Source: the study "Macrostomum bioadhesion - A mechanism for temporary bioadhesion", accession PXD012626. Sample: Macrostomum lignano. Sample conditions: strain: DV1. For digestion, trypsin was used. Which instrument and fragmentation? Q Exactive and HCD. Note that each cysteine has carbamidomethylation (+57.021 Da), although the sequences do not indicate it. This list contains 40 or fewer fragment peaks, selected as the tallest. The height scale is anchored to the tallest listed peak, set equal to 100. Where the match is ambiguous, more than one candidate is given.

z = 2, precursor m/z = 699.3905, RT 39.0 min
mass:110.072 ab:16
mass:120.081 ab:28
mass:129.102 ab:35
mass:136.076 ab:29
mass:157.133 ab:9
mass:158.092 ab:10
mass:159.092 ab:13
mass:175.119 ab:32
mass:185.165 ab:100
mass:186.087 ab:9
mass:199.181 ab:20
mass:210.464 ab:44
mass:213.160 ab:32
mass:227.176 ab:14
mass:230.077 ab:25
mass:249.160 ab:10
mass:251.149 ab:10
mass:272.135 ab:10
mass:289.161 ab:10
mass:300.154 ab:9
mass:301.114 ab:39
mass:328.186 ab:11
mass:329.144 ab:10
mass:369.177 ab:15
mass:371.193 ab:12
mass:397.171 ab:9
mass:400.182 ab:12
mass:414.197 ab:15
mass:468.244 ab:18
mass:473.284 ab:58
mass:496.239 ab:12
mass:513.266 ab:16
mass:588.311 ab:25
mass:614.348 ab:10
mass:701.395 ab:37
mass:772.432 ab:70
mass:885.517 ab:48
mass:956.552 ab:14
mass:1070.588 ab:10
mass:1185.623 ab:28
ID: IVDNALAIDAINR
Confidence: 0.99
Modified residues: none
Molecular formula: C60H104N18O20
Monoisotopic mass: 1396.7674 Da
Mass error: -0.7 ppm
Share of listed intensity explained: 70%
Cleavages seen: 10 of 12
Order not fixed by the main ion series: I1-V2, A10-I11
Annotation:
158.092 y1-NH3
175.119 y1
185.165 a2
186.087 internal-NA
213.160 b2
230.077 internal-DN
272.135 y2-NH3
289.161 y2
300.154 internal-AID
301.114 internal-DNA
328.186 b3
329.144 internal-VDN
371.193 internal-AIDA
400.182 internal-VDNA
414.197 internal-DNAL
473.284 y4
496.239 b5-NH3
513.266 b5
588.311 y5
701.395 y6
772.432 y7
885.517 y8
956.552 y9
1070.588 y10
1185.623 y11